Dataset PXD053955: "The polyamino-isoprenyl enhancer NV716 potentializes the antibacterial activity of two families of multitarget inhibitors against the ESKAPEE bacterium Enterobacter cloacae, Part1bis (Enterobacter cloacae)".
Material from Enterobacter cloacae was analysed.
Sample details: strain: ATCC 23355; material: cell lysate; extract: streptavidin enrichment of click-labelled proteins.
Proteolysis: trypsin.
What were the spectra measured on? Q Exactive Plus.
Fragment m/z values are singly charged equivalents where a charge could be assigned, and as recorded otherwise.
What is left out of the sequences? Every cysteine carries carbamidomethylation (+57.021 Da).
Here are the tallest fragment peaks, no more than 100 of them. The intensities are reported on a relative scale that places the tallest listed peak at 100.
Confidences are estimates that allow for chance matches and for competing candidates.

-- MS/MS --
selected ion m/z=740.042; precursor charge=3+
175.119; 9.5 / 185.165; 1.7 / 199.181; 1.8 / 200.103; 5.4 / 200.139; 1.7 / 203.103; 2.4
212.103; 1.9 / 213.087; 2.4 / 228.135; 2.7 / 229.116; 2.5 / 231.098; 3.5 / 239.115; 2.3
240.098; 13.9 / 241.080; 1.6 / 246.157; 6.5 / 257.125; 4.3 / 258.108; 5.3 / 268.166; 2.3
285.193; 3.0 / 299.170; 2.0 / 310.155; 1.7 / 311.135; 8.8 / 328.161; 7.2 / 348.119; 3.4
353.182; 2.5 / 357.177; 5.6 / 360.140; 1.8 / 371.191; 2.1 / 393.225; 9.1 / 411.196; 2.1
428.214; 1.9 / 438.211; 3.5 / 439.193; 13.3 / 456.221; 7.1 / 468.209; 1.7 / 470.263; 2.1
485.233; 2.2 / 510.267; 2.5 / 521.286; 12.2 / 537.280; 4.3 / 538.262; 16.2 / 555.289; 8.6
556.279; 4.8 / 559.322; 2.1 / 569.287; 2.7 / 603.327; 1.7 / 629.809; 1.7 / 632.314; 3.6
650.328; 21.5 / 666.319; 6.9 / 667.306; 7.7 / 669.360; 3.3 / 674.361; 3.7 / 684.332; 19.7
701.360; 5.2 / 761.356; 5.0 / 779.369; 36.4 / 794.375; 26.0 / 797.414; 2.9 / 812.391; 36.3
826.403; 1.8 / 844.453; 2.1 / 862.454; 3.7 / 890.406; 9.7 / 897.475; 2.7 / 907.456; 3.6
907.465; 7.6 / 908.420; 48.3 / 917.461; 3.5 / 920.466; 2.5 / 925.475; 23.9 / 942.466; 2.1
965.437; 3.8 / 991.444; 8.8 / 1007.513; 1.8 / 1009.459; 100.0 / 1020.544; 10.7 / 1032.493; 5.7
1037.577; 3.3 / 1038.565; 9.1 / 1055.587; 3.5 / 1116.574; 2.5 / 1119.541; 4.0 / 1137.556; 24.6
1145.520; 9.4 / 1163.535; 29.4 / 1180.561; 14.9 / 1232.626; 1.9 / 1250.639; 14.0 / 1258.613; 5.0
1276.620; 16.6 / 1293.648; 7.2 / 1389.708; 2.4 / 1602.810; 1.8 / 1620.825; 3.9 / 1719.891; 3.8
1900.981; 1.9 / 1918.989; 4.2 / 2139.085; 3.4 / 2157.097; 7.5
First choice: QQAQVEQILK[Carbamyl]TEEEQFAR
Conf.: probable
Other possibilities: nothing close
Modifications: carbamylation on K10 | Elemental formula: C94H152N28O34 | Matched intensity: 78% | Bond coverage: 16 of 17 | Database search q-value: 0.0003 | Protein match: Alanine--tRNA ligase (alaS, A0A7H8UDQ4) | Order taken from the database: none
Assigned peaks: {"y8": 1009.459, "y7": 908.420, "y6": 779.369, "b7": 812.391, "y9-NH3": 1163.535, "b7-H2O": 794.375, "b8": 925.475, "y5": 650.328, "b6": 684.332, "y10-NH3": 1276.620, "b5-NH3": 538.262, "y9": 1180.561, "b2-NH3": 240.098, "b4-NH3": 439.193, "y4": 521.286, "b9-H2O": 1020.544, "y7-H2O": 890.406, "y1": 175.119, "b9": 1038.565, "y3": 393.225, "b3-NH3": 311.135, "y8-H2O": 991.444, "b5": 555.289, "b6-NH3": 667.306, "b8-H2O": 907.465, "y10": 1293.648, "b3": 328.161, "b4": 456.221, "b6-H2O": 666.319, "y2": 246.157, "int QVE": 357.177, "int QA": 200.103, "int EQ": 258.108, "y6-H2O": 761.356, "b2": 257.125, "b5-H2O": 537.280, "y5-H2O": 632.314, "b4-H2O": 438.211, "int TE": 231.098, "int LK[Carbamyl]": 285.193, "a8": 897.475, "int QV": 228.135, "int EQI-H2O": 353.182, "int TE-H2O": 213.087, "int TE-CO": 203.103, "y11-NH3": 1389.708, "b2-H2O": 239.115, "int QVEQ": 485.233, "int EQI": 371.191, "int VEQI": 470.263, "int AQV": 299.170, "int AQVE": 428.214, "int TEE": 360.140, "int QV-CO": 200.139, "b3-H2O": 310.155}